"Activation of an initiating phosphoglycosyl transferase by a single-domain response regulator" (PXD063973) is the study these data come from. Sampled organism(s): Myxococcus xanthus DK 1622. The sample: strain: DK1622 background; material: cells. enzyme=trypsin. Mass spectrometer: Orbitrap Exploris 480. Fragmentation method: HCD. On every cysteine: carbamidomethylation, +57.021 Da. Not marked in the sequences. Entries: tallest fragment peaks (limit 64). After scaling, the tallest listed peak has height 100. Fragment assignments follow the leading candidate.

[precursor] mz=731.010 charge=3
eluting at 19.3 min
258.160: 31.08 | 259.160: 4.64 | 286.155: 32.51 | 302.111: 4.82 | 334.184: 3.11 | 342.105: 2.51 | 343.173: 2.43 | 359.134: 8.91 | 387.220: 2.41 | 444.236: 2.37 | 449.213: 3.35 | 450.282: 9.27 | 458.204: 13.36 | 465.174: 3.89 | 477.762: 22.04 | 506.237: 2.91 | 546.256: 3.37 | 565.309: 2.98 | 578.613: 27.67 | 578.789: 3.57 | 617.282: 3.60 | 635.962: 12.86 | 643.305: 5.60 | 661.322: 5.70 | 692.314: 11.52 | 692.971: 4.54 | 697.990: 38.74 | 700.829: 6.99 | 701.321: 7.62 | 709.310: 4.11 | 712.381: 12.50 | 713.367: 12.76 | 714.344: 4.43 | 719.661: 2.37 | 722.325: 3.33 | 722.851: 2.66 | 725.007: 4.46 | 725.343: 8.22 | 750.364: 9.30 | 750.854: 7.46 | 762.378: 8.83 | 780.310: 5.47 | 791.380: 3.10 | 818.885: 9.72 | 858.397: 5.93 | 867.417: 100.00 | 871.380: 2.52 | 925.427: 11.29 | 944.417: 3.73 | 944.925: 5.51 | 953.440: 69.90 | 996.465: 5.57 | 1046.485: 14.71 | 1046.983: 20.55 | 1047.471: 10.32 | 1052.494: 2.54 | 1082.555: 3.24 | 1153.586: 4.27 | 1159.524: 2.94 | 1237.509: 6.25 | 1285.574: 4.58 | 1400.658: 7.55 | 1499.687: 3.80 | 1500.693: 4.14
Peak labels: 450.28 -> y3; 565.31 -> y4; 712.38 -> y5; 477.76 -> y8 2+; 578.79 -> y10 2+; 643.31 -> y11 2+; 1400.66 -> y12; 700.83 -> y12 2+; 1499.69 -> y13; 750.36 -> y13 2+; 818.89 -> y14 2+; 867.42 -> y15 2+; 953.44 -> y17 2+; 635.96 -> y17 3+; 1046.49 -> y18 2+; 697.99 -> y18 3+; 286.16 -> b2; 343.17 -> b3; 458.20 -> b4; 692.31 -> b6; 791.38 -> b7; 1237.51 -> b11; 871.38 -> b16 2+; 944.93 -> b17 2+; 858.40 -> y15-H2O 2+; 944.42 -> y17-H2O 2+; 258.16 -> a2; 725.01 -> p-H2O 3+; 725.34 -> p-NH3 3+; 359.13 -> int. WGD; 449.21 -> int. DPHV; 1046.98 -> y18 2+ isotope; 1500.69 -> y13 isotope
Best match: VWGDPHVDESDGGKFDFKR
Reliability: 99%
Runners-up: none
Elemental formula: C98H139N27O31
Matched intensity: 74%
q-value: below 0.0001
Protein: DUF1521 domain-containing protein (MXAN_2458, Q1D9J5)
Residues: 136-154
Precursor neutral mass: 2190.008 Da
Residues the ladder does not order: S10-D11, G12-K14, K18-R19